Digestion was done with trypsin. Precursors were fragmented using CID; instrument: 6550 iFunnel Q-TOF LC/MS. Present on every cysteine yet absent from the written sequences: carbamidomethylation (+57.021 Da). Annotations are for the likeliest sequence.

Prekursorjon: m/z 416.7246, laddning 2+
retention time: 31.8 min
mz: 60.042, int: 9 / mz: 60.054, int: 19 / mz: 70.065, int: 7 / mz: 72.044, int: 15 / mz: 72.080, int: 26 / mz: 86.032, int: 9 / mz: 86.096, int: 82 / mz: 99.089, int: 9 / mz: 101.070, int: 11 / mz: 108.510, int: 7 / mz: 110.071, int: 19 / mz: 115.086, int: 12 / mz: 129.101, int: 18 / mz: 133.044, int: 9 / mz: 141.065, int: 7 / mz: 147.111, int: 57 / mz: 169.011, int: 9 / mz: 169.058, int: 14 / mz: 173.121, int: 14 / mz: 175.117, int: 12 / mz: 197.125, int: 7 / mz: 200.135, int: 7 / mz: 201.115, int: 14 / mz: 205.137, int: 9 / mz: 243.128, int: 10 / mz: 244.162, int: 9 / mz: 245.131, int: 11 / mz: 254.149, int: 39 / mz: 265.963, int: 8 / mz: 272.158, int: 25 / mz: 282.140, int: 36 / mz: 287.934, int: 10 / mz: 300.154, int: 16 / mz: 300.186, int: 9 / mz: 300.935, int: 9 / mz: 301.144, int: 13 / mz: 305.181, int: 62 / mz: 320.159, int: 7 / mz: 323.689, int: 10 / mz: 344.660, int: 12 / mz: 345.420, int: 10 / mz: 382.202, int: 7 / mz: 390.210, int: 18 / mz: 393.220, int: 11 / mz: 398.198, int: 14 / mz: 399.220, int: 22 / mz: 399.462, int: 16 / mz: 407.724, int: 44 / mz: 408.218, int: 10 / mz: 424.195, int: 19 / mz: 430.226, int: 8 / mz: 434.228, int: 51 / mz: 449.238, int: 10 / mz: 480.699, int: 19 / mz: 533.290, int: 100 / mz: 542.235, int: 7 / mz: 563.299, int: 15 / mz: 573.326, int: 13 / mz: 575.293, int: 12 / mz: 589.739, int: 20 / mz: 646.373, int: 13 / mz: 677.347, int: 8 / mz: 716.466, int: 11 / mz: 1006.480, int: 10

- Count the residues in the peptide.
  The peptide is 8 residues long.

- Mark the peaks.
  - 147.111: y1
- 305.181: y3
- 434.228: y4
- 533.290: y5
- 646.373: y6
- 323.689: y6^2
- 300.154: b3
- 399.220: b4
- 129.101: y1-H2O
- 169.058: b2-H2O
- 282.140: b3-H2O
- 72.044: a1
- 272.158: a3
- 72.080: Imm-V
- 86.096: Imm-L/I

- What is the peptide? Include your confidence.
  {"(+42.01)-GSIVESAK": "99%"}

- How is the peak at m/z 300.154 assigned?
  The signal at m/z 300.154 is annotated b3: the first 3 residues (GSI), charge 1+.